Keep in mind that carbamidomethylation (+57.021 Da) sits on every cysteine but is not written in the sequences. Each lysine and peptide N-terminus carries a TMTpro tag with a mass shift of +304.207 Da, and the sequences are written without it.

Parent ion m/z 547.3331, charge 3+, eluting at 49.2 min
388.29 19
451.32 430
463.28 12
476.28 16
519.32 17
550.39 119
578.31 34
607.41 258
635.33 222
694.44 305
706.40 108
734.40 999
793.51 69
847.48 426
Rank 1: SADGVIVSGVK
Probability correct: 99%
Modifications: only the fixed ones
Calculated monoisotopic mass: 1638.9802 Da
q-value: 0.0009
Organism: Homo sapiens
Observed mass: 1638.977 Da
Stretches of unproven order: S1-A2
Ions assigned:
- 734.40: b5
- 451.32: y1
- 847.48: b6
- 694.44: y4
- 607.41: y3
- 635.33: b4
- 550.39: y2
- 706.40: a5
- 793.51: y5
- 578.31: b3
- 463.28: b2

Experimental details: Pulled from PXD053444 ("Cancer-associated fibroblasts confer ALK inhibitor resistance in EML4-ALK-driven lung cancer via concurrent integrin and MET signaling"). The sample was obtained from Homo sapiens. Conditions of this sample: run type: fraction series; extract: whole proteome (no phospho-enrichment); tmt channels: vehicle (DMSO) or ALK inhibitor (AL1), monoculture or coculture with fibroblasts, 4 replicates each; fraction: 15. The digestion used trypsin. Instrument used: Q Exactive.